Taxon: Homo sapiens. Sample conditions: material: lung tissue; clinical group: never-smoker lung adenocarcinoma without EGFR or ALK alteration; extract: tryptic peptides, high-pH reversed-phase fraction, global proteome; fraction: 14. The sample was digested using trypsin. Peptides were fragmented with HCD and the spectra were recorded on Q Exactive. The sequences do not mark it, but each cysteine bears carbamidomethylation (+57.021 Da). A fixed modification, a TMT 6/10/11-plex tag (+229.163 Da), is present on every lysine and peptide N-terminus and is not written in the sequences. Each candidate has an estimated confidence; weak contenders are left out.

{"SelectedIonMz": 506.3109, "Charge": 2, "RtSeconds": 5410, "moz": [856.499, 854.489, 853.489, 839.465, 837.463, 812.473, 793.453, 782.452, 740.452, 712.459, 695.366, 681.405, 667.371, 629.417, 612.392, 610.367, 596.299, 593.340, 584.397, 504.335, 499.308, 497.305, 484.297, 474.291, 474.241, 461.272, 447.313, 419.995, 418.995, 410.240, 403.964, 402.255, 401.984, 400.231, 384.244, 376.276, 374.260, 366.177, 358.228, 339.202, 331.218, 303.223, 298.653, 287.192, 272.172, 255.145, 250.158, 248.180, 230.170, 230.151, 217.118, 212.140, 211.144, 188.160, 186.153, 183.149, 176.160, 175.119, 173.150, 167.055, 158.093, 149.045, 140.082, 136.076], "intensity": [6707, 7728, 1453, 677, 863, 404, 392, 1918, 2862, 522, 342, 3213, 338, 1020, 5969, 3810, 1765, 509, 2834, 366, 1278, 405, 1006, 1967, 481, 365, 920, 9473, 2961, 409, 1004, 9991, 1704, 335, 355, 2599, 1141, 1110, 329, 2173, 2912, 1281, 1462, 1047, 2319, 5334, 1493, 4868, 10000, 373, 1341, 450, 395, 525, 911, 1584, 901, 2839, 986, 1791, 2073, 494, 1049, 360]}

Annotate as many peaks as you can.
175.119 is y1 +R; 272.172 is y2 +P; 400.231 is y3 +Q; 610.367 is y5 +PI; 681.405 is y6 +A; 331.218 is b1 +T; 402.255 is b2 +A; 499.308 is b3 +P; 612.392 is b4 +I; 740.452 is b5 +Q; 158.093 is y1-NH3; 255.145 is y2-NH3; 593.340 is y5-NH3; 384.244 is b2-H2O; 303.223 is a1; 374.260 is a2; 584.397 is a4; 712.459 is a5; 497.305 is prec-H2O++; 339.202 is internal PIQ; 410.240 is internal APIQ; 230.170 is intact tag

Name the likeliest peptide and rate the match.
TAPIQPR (almost certain)